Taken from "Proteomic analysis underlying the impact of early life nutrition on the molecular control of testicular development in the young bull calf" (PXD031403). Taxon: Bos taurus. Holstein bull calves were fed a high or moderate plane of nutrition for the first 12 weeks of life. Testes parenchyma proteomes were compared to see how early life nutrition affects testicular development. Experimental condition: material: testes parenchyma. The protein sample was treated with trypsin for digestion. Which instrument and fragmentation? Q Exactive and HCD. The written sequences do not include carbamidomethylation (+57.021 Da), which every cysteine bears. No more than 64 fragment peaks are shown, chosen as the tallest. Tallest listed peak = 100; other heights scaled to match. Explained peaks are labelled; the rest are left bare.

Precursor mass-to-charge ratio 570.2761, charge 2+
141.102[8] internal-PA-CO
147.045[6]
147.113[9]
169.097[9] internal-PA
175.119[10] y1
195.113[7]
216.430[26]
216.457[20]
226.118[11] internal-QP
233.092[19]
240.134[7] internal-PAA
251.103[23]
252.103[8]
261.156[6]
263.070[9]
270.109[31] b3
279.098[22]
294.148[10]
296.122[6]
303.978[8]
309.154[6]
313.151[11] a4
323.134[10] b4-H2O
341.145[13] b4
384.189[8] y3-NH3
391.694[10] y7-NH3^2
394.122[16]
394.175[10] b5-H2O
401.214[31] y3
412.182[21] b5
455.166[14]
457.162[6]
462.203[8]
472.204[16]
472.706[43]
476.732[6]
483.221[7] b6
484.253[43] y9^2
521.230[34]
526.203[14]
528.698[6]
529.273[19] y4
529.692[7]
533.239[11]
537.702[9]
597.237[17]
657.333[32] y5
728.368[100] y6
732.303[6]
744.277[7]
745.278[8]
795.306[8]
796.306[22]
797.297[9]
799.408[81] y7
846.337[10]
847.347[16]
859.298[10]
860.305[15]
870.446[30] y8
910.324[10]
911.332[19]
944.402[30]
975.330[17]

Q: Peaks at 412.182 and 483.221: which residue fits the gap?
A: The distance between the peaks is 71.039, which fits the residue mass of alanine (A), 71.037.

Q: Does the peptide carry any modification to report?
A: No, nothing to report.

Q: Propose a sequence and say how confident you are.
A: DGPAAAQQPER (near certain, 99%)

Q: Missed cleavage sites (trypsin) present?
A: Count: 0.

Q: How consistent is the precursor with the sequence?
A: Theoretical m/z 570.2756; mass error +0.8 ppm.